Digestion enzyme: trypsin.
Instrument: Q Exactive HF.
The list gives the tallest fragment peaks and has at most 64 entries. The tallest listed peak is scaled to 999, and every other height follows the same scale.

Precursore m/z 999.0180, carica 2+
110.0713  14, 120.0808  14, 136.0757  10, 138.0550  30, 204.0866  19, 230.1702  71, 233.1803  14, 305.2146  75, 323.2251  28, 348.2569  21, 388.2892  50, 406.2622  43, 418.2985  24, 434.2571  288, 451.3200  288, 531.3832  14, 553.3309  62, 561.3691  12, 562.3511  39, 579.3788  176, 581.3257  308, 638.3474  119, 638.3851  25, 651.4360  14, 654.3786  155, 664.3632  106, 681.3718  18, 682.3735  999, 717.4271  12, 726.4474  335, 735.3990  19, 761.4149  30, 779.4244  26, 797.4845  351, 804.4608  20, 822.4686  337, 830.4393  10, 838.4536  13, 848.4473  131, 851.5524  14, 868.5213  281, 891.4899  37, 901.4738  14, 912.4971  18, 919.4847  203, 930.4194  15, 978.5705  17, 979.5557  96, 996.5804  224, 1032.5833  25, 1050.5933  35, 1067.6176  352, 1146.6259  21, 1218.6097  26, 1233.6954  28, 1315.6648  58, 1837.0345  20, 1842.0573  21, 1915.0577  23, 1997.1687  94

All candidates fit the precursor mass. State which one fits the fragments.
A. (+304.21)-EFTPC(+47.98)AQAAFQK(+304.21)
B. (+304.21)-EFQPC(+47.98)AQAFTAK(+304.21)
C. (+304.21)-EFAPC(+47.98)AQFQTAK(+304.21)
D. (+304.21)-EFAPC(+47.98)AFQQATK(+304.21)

A, (+304.21)-EFTPC(+47.98)AQAAFQK(+304.21).

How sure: 0.90
Peak identities:
- Imm-F, 120.0808
- cleaved tag, 305.2146
- a1, 406.2622
- b1, 434.2571
- y1, 451.3200
- a2, 553.3309
- y2-H2O, 561.3691
- y2-NH3, 562.3511
- y2, 579.3788
- b2, 581.3257
- a3, 654.3786
- b3-H2O, 664.3632
- b3, 682.3735
- y3, 726.4474
- b4-H2O, 761.4149
- b4, 779.4244
- y4, 797.4845
- y5, 868.5213
- b5, 930.4194
- y6-NH3, 979.5557
- y6, 996.5804
- y7-NH3, 1050.5933
- y7, 1067.6176
- y8, 1218.6097
- y9, 1315.6648